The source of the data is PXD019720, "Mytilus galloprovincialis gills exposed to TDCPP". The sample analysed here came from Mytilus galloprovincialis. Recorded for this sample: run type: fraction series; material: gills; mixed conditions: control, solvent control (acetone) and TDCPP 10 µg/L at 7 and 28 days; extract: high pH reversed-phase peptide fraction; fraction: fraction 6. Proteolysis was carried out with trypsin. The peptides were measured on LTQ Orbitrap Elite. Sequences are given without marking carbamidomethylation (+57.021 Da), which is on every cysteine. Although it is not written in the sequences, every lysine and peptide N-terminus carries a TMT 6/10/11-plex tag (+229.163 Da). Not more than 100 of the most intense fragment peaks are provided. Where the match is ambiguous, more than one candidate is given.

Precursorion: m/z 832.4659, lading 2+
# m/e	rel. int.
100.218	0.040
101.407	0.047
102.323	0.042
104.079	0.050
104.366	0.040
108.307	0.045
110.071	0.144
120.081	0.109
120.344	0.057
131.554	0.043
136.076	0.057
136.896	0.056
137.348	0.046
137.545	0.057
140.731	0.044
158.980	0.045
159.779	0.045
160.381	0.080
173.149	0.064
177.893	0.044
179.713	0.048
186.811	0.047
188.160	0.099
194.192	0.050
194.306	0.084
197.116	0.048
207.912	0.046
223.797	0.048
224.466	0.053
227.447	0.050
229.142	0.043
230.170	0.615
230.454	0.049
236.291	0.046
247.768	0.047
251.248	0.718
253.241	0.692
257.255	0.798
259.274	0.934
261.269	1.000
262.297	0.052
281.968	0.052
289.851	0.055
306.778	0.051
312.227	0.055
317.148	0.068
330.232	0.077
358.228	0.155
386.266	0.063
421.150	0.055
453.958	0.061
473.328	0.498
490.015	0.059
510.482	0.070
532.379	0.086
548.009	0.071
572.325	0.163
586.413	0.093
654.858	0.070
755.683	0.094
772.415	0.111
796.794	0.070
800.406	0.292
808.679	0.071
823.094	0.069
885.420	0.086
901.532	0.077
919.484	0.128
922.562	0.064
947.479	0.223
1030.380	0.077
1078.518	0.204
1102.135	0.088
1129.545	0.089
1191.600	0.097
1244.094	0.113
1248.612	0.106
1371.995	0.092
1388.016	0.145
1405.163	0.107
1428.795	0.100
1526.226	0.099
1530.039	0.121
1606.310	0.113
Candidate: QVDNNFMLPK, near certain, 99%
Modifications: only the fixed ones
Elemental formula: C69[13C]8H124N16[15N]2O20S
Protein: Uncharacterized protein (MGAL_10B047309, A0A8B6F7G1)
Residues: 163-172
Organism: Mytilus galloprovincialis
Observed mass: 1662.917 Da
Interpreted peaks:
m/z 120.081: imm F
m/z 230.170: cleaved tag
m/z 330.232: a1
m/z 358.228: b1
m/z 473.328: y2
m/z 572.325: b3
m/z 586.413: y3
m/z 772.415: a5
m/z 800.406: b5
m/z 919.484: a6
m/z 947.479: b6
m/z 1078.518: b7
m/z 1191.600: b8